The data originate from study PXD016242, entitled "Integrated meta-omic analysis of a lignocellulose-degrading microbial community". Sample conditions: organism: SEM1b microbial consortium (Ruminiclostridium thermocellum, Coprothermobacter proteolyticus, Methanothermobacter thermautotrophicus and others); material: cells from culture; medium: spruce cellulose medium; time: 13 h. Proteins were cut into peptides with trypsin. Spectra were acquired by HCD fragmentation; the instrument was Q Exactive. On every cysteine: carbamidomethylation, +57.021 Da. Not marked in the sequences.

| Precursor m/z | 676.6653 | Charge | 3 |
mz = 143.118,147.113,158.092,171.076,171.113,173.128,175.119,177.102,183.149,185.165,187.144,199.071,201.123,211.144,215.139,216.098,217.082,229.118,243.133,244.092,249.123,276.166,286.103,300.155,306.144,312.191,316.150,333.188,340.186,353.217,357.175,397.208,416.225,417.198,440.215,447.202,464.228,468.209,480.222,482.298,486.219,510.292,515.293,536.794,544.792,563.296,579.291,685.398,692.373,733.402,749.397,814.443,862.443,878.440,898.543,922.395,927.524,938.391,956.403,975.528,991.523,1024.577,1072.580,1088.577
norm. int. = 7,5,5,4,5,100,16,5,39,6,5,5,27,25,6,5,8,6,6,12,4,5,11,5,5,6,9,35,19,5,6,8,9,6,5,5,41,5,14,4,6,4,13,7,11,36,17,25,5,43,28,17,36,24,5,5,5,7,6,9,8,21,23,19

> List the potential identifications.
- SIDTSM(+15.99)GFTPLEGLVMGTR	98%

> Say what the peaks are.
143.118: int. GL-CO | 158.092: y_1-NH3 | 171.113: int. GL | 173.128: a_2 | 175.119: y_1 | 183.149: int. PL-CO | 199.071: int. DT-H2O | 201.123: b_2 | 211.144: int. PL | 215.139: int. LE-CO | 217.082: int. DT | 229.118: int. ID | 243.133: int. LE | 249.123: int. FT | 276.166: y_2 | 300.155: int. LEG | 306.144: int. GFT | 312.191: int. TPL | 316.150: b_3 | 333.188: y_3 | 340.186: int. PLE | 397.208: int. PLEG | 417.198: b_4 | 447.202: y_4-NH3 | 464.228: y_4 | 486.219: b_5-H2O | 510.292: int. PLEGL | 536.794: y_10++ | 563.296: y_5 | 733.402: y_7 | 862.443: y_8 | 938.391: b_9-H2O | 956.403: b_9 | 975.528: y_9 | 1072.580: y_10

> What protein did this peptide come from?
Acetate kinase (ackA, B5Y7W0, Coprothermobacter proteolyticus), residues 223 to 241.

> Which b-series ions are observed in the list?
b2, b3, b4 and b9.

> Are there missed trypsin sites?
Count: 0.